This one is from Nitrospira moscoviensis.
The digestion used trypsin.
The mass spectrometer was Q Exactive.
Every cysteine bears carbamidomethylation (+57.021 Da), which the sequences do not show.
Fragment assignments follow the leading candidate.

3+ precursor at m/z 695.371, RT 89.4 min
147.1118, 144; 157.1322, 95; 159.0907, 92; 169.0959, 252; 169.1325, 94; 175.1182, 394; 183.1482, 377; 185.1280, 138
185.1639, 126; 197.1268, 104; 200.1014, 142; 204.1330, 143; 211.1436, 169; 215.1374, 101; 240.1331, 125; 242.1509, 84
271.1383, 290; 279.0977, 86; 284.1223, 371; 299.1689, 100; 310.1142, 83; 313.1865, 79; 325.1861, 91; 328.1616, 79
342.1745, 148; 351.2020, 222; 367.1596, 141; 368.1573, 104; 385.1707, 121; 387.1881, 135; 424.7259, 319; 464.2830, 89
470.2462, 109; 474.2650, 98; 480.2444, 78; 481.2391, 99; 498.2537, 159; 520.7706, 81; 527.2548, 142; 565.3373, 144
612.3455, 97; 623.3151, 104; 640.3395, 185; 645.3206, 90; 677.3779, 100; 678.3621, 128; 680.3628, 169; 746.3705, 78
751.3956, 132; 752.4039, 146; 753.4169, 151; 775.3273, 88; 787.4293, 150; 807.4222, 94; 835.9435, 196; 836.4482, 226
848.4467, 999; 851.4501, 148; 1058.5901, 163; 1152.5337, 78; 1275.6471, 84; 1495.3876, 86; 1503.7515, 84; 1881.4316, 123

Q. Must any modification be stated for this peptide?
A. No, there is none to report.

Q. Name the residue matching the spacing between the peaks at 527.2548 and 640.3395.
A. The residue matching the gap of 113.0847 is leucine or isoleucine (L/I), residue mass 113.0841.

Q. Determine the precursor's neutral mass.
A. 2083.091 Da [(m/z − 1.00728) × 3].

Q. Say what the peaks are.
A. y8 (848.4467), int. PAD (284.1223), y8++ (424.7259), b3 (271.1383), y3 (351.2020), b7 (640.3395), y6 (680.3628), y10 (1058.5901), int. PADTL (498.2537), b8 (753.4169), b4 (342.1745), y1 (147.1118), y5 (565.3373), y2 (204.1330), b6 (527.2548), int. LASD (387.1881), y7 (751.3956), int. PADT (385.1707), b7-NH3 (623.3151), int. QGI (299.1689), a7 (612.3455), b9-NH3 (807.4222), int. PADTLF (645.3206), y4 (464.2830), int. QAQ (328.1616)

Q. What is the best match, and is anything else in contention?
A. AAQAQGILASDPLPADTLFGK
Est. probability: 99%
Close rivals: n/a

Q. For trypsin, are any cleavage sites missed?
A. Missed sites: 0.

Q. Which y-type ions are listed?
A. y1, y2, y3, y4, y5, y6, y7, y8 and y10.